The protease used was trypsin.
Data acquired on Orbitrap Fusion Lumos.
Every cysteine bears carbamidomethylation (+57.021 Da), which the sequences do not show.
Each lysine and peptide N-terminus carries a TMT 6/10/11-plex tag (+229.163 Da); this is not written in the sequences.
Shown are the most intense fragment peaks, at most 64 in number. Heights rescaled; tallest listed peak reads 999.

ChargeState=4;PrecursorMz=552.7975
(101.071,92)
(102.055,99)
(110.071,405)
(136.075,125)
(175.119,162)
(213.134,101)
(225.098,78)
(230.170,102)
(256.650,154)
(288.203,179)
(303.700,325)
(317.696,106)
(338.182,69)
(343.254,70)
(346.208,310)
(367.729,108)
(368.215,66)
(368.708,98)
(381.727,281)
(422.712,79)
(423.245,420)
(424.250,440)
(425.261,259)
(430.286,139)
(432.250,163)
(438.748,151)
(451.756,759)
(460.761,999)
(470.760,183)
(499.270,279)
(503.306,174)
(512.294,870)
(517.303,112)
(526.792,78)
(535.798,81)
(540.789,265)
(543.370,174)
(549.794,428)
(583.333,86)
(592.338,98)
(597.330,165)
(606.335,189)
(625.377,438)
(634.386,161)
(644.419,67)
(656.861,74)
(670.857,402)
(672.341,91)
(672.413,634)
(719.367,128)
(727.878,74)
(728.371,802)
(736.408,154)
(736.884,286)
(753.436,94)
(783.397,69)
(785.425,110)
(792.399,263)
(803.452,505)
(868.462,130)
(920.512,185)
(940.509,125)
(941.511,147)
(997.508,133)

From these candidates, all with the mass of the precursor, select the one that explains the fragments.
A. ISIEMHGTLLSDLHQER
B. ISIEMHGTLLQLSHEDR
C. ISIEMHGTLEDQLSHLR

Which one? C, ISIEMHGTLEDQLSHLR. Looking at matched b and y ions, we get 12 for A, 13 for B and 23 for C.

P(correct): 0.99
Interpreted peaks: Imm-Q = 101.071 | Imm-E = 102.055 | Imm-H = 110.071 | y1 = 175.119 | y3^2+ = 213.134 | int(SH) = 225.098 | whole tag = 230.170 | y4^2+ = 256.650 | y2 = 288.203 | int(LSH) = 338.182 | b1 = 343.254 | y6-H2O^2+ = 368.215 | y6-NH3^2+ = 368.708 | y3 = 425.261 | b2 = 430.286 | b6^2+ = 470.760 | b7^2+ = 499.270 | y4 = 512.294 | b8-H2O^2+ = 540.789 | b3 = 543.370 | b8^2+ = 549.794 | b9-H2O^2+ = 597.330 | b9^2+ = 606.335 | y5 = 625.377 | a4 = 644.419 | b10^2+ = 670.857 | b4 = 672.413 | b11-H2O^2+ = 719.367 | b11^2+ = 728.371 | y6-NH3 = 736.408 | y6 = 753.436 | b12-H2O^2+ = 783.397 | b12^2+ = 792.399 | b5 = 803.452 | y7 = 868.462 | b6 = 940.509 | b6 13C = 941.511 | y8 = 997.508